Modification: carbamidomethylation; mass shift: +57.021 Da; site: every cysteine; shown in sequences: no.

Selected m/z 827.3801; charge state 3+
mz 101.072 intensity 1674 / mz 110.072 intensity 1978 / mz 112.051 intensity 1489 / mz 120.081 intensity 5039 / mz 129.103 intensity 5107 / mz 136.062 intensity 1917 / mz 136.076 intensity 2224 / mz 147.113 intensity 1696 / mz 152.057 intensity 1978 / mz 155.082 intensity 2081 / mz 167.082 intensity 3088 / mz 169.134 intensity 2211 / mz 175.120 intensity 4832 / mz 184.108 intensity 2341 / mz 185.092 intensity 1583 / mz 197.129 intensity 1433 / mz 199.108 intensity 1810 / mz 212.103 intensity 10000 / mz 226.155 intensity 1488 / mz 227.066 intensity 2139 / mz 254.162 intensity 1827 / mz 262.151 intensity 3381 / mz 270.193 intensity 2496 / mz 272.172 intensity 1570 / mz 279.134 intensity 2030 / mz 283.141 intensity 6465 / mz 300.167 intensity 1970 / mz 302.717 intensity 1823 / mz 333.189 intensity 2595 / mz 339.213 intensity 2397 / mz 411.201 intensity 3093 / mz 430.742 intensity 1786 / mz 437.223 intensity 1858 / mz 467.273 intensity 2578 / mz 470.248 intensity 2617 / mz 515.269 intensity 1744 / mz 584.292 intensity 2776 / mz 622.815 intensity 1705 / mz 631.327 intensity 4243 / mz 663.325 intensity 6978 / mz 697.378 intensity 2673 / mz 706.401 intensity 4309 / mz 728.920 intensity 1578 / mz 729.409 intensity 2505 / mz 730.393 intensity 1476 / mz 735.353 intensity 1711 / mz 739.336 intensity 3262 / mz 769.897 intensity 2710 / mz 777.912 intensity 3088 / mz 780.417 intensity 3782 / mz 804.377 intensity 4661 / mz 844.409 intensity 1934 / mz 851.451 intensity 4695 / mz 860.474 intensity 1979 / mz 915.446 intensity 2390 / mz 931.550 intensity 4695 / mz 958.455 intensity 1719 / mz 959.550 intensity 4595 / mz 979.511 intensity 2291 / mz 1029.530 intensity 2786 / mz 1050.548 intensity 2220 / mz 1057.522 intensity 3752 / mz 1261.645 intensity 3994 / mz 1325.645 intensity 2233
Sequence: RLS[+79.9663]QVAS[+79.9663]PGVPNAQAM[+15.9949]LNHASR
Match confidence: 99%
Modifications: phosphorylation on S3, phosphorylation on S7 and oxidation on M16 | Formula: C96H164N34O37P2S | Precursor error: -0.3 ppm | Share of listed intensity explained: 47% | Protein: Transcriptional activator HAP2 (NCU03033, Q7SGY4) | Organism: Neurospora crassa | Observed mass: 2479.118 Da | Order taken from the database: R1-L2, S3-Q4, V5-A6, S7-V10, P11-Q14
Interpreted peaks: y1 175.120 | y2 262.151 | y3 333.189 | y4 470.248 | y5 584.292 | y6 697.378 | y7 844.409 | y8 915.446 | y12 1325.645 | y12 2+ 663.325 | y18 2+ 958.455 | b2 270.193 | b6 735.353 | y7-CH4SO 780.417 | y8-CH4SO 851.451 | y9-CH4SO 979.511 | y10-CH4SO 1050.548 | y12-CH4SO 1261.645 | y12-CH4SO 2+ 631.327 | b3-H3PO4 339.213 | b4-H3PO4 467.273 | b7-H3PO4 804.377 | b10-H3PO4 1057.522 | internal PNA 283.141 | internal PNAQ 411.201 | imm Q 101.072 | imm H 110.072

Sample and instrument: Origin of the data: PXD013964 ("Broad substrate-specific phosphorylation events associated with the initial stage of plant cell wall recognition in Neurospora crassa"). The sample originates from Neurospora crassa. Experimental condition: strain: FGSC 2489; genotype: wild type; medium: Vogel's salts, pre-grown on 2% sucrose; treatment: glucomannodextrins; dose: 2 mM; time: 2 minute; extract: IMAC phosphopeptide enrichment. The proteins had been digested by trypsin. Data acquired on Q Exactive.